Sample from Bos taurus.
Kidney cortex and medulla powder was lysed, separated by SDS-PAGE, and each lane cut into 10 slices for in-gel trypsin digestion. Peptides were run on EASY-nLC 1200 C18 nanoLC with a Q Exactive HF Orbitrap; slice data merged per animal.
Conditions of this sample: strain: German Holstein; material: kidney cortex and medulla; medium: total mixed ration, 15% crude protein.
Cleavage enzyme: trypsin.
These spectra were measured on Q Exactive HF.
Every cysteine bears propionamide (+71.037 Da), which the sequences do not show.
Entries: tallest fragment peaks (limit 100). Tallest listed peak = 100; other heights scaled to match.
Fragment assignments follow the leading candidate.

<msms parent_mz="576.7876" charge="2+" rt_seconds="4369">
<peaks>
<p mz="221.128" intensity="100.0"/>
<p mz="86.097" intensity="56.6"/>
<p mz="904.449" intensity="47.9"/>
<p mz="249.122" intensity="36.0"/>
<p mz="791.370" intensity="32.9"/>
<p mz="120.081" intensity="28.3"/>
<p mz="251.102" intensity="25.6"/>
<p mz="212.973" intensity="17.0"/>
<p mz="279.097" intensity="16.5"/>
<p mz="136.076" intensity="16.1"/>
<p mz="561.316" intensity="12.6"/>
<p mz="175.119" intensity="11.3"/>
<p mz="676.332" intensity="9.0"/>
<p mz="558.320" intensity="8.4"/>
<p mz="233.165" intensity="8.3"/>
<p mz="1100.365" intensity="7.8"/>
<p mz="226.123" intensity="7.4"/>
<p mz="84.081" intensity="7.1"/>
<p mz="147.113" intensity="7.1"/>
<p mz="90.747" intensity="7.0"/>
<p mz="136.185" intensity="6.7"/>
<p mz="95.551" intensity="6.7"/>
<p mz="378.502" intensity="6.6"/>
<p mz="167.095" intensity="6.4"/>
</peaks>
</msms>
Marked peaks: 175.119: y1 +R, 561.316: y4 +SIW, 676.332: y5 +D, 791.370: y6 +D, 904.449: y7 +L, 249.122: b2 +TF, 221.128: a2, 86.097: immonium L/I, 120.081: immonium F
Peptide candidates:
#1 TFLDDSIWR, probability 99%
Calculated mass: 1151.5611 Da | Precursor mass error: -0.4 ppm | Explained intensity: 68% | Bonds covered: 5 of 8 | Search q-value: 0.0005 | Measured neutral mass: 1151.561 Da